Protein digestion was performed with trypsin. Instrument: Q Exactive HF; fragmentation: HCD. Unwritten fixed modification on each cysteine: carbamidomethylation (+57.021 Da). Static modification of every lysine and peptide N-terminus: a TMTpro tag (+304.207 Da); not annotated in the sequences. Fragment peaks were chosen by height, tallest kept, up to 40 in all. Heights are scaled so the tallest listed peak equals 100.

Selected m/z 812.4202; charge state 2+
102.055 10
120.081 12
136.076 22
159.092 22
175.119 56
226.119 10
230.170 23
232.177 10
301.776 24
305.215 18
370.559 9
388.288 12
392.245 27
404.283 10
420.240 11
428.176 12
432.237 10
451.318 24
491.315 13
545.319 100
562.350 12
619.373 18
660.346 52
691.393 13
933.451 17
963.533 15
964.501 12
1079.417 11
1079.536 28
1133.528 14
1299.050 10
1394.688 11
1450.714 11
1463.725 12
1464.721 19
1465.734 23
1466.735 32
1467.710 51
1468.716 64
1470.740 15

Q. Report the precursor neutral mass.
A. It is 1622.826 Da, since (m/z − 1.00728) × 2 gives that value.

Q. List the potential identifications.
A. SVAESADDLWAR
How sure: 0.99

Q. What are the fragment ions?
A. 102.06: imm E | 159.09: imm W | 175.12: y1 | 305.22: whole tag | 392.25: b1 | 432.24: y3 | 491.32: b2 | 545.32: y4 | 562.35: b3 | 660.35: y5 | 691.39: b4 | 933.45: y8 | 964.50: b7 | 1079.54: b8 | 1133.53: y10